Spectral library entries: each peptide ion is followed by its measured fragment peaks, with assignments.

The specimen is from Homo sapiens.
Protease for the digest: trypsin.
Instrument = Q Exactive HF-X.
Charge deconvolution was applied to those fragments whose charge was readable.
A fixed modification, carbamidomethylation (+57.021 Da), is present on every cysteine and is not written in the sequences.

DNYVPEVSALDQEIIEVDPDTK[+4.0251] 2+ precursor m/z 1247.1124
227.103 15 internal PE
230.078 100 b2
252.185 9 y2
300.991 14
326.173 11 internal VPE
365.146 15 a3
393.141 96 b3
422.371 6
464.269 55 y4
492.212 13 b4
579.295 18 y5
712.360 14
757.375 8
807.406 23 y7
920.488 20 y8
921.507 9
969.458 12
1002.022 18
1082.553 14
1405.706 31 y12
1518.792 14 y13
1519.850 9
1538.769 16
1539.729 11
1589.826 22 y14
1676.858 29 y15
1677.841 16
2002.007 63 y18
2002.029 54
Conf.: near certain

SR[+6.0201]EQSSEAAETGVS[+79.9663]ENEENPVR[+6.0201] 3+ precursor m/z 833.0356
227.067 53
314.097 21
377.261 35 y3
385.148 27
491.307 21 y4
620.348 15 y5
636.301 15
659.817 13 y12-H3PO4^2
685.317 17
705.368 57
705.817 14
706.334 19
714.832 16
726.794 15
734.546 31
739.311 35
749.391 16 y6
759.061 23
774.815 24
775.301 21
784.369 49
794.705 22
799.729 18
810.377 28 b7
819.378 21
820.383 44
826.372 20
863.437 31 y7
877.403 14
881.402 56 b8
952.436 53 b9
986.447 16
1061.506 35 y9-H3PO4
1081.496 40 b10
1083.507 37
1159.525 25
1159.563 28
1181.492 100
1182.521 54 b11
1217.599 57 y11-H3PO4
1218.584 15
1221.553 20 b12-H2O
1239.551 43 b12
1250.523 22
1318.639 33 y12-H3PO4
1364.552 16
1398.571 15
1428.131 30
1450.628 49
1467.623 98
1499.620 26
1508.094 32
1508.615 27
1565.658 54
2212.918 20
2290.982 15
2298.904 28 b21-H2O
2310.928 16
2364.090 16
2436.052 17
2603.133 37
2611.184 17
2691.134 25
2708.160 40
Conf.: near certain